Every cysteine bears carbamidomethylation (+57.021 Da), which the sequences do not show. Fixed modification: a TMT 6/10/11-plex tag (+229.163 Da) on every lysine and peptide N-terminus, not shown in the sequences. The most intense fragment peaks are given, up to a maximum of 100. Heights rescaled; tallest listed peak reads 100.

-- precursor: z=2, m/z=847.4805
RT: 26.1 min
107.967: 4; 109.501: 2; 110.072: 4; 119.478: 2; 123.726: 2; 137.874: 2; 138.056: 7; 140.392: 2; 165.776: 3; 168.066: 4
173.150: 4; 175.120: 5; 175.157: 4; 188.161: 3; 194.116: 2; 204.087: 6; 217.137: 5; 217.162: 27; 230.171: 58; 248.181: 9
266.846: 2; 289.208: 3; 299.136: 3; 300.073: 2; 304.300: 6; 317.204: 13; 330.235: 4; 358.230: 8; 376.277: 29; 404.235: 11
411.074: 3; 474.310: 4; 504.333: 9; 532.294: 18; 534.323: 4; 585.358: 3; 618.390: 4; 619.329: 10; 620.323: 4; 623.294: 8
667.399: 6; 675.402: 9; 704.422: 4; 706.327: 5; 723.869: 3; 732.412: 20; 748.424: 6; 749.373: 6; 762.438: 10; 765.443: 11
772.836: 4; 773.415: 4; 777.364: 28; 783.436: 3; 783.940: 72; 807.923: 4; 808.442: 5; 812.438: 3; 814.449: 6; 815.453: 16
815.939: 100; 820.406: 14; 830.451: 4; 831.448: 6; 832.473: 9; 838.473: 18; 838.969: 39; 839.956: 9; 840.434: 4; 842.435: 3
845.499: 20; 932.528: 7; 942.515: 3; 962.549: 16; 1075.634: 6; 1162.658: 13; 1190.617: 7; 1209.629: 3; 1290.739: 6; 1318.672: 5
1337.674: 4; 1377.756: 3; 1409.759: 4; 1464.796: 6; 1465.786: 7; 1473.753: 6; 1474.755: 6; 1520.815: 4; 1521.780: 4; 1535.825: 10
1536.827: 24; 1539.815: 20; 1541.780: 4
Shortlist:
- SSQSLLSSGNQK, probability 99%
Elemental formula: C65[13C]8H126N18[15N]2O25; Monoisotopic mass: 1692.9412 Da; Mass error: +3.1 ppm; Backbone bonds with an ion: 10 of 11; Observed mass: 1692.946 Da; Residues whose order the peaks leave open: G9-N10
Assignments: [(230.17, "intact tag"), (289.21, "a1"), (317.20, "b1"), (376.28, "y1"), (404.24, "b2"), (504.33, "y2"), (532.29, "b3"), (619.33, "b4"), (675.40, "y4"), (732.41, "b5"), (762.44, "y5"), (831.45, "y6-H2O"), (838.47, "p-H2O++"), (838.97, "p-NH3++"), (845.50, "b6"), (932.53, "b7"), (962.55, "y7"), (1075.63, "y8"), (1162.66, "y9"), (1190.62, "b10"), (1318.67, "b11"), (1377.76, "y11")]

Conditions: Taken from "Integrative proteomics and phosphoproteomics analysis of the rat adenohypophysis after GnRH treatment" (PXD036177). Taxon: Rattus norvegicus. The digesting enzyme was trypsin. Recorded with HCD fragmentation (instrument: Q Exactive HF).